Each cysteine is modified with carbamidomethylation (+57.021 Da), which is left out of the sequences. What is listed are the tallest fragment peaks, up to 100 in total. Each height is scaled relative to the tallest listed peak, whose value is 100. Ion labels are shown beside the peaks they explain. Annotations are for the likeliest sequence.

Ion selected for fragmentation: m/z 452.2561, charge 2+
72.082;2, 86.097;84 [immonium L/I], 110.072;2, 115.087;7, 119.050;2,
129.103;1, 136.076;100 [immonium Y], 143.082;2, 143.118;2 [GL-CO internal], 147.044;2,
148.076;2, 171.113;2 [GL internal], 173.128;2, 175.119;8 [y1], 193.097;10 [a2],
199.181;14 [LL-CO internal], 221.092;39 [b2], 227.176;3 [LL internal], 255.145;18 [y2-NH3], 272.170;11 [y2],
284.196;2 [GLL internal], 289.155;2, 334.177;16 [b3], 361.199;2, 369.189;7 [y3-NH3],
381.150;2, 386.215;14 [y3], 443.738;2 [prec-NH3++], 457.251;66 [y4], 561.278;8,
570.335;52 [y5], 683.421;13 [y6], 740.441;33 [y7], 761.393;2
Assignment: YGLLANPR, 0.99
Mods: none
Mass error: +0.3 ppm
Share of listed intensity explained: 93%
Observed mass: 902.498 Da
Residues whose order the peaks leave open: none

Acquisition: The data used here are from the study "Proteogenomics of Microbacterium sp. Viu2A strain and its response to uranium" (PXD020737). The biological source of the sample is Microbacterium sp. The digestion used trypsin. Acquisition instrument: Q Exactive HF.